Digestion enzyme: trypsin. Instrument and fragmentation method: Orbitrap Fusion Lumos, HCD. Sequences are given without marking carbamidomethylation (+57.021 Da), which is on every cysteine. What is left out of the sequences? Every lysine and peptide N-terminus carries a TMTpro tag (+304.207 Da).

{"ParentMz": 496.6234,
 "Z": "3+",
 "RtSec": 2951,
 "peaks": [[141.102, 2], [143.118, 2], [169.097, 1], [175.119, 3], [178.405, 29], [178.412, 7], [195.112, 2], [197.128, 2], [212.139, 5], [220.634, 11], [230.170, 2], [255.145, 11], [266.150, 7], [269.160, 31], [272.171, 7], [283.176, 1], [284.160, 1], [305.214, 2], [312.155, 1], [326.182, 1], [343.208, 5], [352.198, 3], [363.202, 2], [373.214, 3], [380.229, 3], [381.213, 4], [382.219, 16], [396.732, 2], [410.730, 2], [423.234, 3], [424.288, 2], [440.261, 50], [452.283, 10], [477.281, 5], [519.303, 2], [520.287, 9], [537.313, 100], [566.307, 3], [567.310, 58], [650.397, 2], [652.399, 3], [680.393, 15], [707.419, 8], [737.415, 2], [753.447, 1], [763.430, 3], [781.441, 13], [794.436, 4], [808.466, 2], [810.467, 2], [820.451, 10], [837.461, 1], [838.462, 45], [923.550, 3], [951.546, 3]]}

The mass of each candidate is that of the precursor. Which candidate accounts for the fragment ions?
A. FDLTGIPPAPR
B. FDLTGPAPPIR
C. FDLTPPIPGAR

A = FDLTGIPPAPR. Matches (b and y ions) = 16 for A, 9 for B and 7 for C.

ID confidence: 0.99
Assignments: 537.313: y(5), 567.310: b(2), 440.261: y(4), 838.462: b(5), 269.160: y(5)^2+, 680.393: b(3), 781.441: b(4), 255.145: y(2)-17, 220.634: y(4)^2+, 452.283: b(1), 820.451: b(5)-18, 520.287: y(5)-17, 707.419: y(7), 272.171: y(2), 266.150: internal PPA, 343.208: y(3), 923.550: a(6), 763.430: b(4)-18, 175.119: y(1), 423.234: y(4)-17, 652.399: a(3), 951.546: b(6), 808.466: y(8), 810.467: a(5), 650.397: y(6), 305.214: cleaved tag, 424.288: a(1), 363.202: internal PPAP, 141.102: internal PA-28, 195.112: internal PP, 753.447: a(4), 326.182: y(3)-17, 169.097: internal PA